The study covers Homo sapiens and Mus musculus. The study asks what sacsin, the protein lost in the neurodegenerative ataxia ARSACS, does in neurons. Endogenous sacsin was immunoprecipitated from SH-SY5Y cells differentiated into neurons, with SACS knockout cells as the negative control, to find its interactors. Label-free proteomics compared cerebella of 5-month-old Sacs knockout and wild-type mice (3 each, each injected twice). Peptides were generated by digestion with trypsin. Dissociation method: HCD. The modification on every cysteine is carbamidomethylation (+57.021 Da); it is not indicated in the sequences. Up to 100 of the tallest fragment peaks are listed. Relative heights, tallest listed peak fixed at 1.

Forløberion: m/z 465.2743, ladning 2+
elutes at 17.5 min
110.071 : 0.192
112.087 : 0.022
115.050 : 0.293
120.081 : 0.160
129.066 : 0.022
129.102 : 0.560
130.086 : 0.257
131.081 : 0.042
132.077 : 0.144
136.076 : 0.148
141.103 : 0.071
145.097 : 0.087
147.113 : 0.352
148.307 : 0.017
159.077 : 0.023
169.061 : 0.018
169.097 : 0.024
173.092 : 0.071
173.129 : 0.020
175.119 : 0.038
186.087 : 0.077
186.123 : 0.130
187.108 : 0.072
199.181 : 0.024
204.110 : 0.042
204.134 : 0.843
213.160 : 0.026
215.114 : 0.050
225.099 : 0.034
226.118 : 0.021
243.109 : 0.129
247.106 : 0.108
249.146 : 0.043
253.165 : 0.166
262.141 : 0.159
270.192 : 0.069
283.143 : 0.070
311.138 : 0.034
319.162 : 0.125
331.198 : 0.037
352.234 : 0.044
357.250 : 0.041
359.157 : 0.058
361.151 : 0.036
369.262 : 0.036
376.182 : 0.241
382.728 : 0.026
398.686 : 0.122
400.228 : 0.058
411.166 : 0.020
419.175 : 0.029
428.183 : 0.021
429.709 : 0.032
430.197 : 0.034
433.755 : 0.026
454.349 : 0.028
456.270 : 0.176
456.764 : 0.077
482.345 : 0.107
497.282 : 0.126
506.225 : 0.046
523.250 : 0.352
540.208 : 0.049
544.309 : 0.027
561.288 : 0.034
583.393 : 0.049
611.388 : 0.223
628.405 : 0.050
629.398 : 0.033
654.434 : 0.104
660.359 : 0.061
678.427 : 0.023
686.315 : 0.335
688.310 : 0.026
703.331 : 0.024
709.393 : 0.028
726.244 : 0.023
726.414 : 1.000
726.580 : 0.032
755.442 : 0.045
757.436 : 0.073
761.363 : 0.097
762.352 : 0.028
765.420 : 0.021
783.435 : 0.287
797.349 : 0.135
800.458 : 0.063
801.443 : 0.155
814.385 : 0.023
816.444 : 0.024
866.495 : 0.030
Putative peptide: LRVLEDGK, confident
Formula: C40H72N12O13 | Share of listed intensity explained: 50% | Bond coverage: 6 of 7 | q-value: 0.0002 | Residues the ladder does not order: L1-R2
Assignments:
imm(R-NH3): 112.09
y(1)-H2O: 129.10
y(1)-NH3: 130.09
y(1): 147.11
y(2)-H2O: 186.12
y(2)-NH3: 187.11
y(2): 204.13
internal VL: 213.16
b(2)-NH3: 253.17
b(2): 270.19
y(3): 319.16
b(3)-NH3: 352.23
b(3): 369.26
y(4)-H2O: 430.20
a(4): 454.35
precursor-H2O²⁺: 456.27
precursor-NH3²⁺: 456.76
b(4): 482.35
y(5): 561.29
a(5): 583.39
b(5): 611.39
y(6): 660.36
b(6)-NH3: 709.39
b(6): 726.41
a(7): 755.44
b(7)-H2O: 765.42
b(7): 783.44